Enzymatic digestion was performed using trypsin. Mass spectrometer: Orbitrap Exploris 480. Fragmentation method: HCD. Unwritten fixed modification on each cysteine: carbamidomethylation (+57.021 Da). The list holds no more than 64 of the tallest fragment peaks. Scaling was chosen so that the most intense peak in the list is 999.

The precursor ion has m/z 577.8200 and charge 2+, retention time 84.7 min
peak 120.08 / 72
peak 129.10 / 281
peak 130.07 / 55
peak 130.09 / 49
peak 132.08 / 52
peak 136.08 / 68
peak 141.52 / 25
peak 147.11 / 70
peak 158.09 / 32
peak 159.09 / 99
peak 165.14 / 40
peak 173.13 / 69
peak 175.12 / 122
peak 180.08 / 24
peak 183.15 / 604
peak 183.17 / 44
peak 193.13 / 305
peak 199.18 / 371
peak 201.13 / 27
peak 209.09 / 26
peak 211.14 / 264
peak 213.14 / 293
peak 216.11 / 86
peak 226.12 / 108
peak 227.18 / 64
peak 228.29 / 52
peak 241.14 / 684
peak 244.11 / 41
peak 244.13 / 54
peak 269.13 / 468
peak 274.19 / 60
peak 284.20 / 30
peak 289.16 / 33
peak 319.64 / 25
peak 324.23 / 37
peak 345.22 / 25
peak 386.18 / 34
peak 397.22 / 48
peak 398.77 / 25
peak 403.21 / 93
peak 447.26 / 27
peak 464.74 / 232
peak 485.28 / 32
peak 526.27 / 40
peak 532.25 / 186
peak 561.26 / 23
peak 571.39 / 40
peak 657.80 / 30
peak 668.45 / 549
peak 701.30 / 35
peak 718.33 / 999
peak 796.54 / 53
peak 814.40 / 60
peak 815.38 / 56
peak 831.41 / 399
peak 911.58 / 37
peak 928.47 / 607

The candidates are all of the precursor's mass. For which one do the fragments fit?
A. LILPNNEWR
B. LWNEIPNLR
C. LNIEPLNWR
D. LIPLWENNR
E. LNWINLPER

Option D.

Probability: 0.99
Marked peaks:
| m/z | ion |
|---|---|
| 175.12 | y1 |
| 289.16 | y2 |
| 403.21 | y3 |
| 532.25 | y4 |
| 718.33 | y5 |
| 831.41 | y6 |
| 928.47 | y7 |
| 464.74 | y7(2+) |
| 227.18 | b2 |
| 324.23 | b3 |
| 158.09 | y1-17 |
| 386.18 | y3-17 |
| 701.30 | y5-17 |
| 199.18 | a2 |
| 183.15 | internal-IP-28 |
| 211.14 | internal-IP |
| 397.22 | internal-PLW |
| 526.27 | internal-PLWE |
| 159.09 | W immonium |